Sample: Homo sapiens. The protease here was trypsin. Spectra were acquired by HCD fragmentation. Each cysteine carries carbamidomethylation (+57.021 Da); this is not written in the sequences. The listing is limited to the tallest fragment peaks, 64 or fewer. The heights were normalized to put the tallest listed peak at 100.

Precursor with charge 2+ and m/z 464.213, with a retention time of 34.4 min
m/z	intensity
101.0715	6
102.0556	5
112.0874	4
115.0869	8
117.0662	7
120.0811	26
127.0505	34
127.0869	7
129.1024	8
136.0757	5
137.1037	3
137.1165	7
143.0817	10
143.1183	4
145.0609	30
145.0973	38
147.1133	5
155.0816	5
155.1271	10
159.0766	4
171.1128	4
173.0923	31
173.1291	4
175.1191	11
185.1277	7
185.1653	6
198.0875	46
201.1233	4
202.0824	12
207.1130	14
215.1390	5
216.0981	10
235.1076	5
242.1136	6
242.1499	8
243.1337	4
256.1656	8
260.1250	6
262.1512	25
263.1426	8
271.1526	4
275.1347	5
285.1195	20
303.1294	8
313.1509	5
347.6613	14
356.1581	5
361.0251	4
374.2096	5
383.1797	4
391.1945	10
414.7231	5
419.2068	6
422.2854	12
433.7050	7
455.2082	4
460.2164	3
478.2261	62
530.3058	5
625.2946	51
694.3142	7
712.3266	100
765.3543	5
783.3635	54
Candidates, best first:
1. [Carbamyl]-TASFSESR [firm, 99%]
Intensity explained: 63%; Bonds covered: 7 of 7; Species: Homo sapiens; Neutral mass: 926.411 Da; Order not shown by the fragments: none
Ion assignments: y1 175.12, y2 262.15, y3 391.19, y4 478.23, y5 625.29, y5²⁺ 313.15, y6 712.33, y7 783.36, b1 145.06, b2 216.10, b3 303.13, y4-H2O 460.22, y6-H2O 694.31, y6-H2O²⁺ 347.66, y7-H2O 765.35, y7-H2O²⁺ 383.18, b2-H2O 198.09, b3-H2O 285.12, a1 117.07, a3 275.13, prec-H2O²⁺ 455.21, int AS 159.08, int SF-CO 207.11, int SF 235.11, E immonium 102.06, R-NH3 immonium 112.09, F immonium 120.08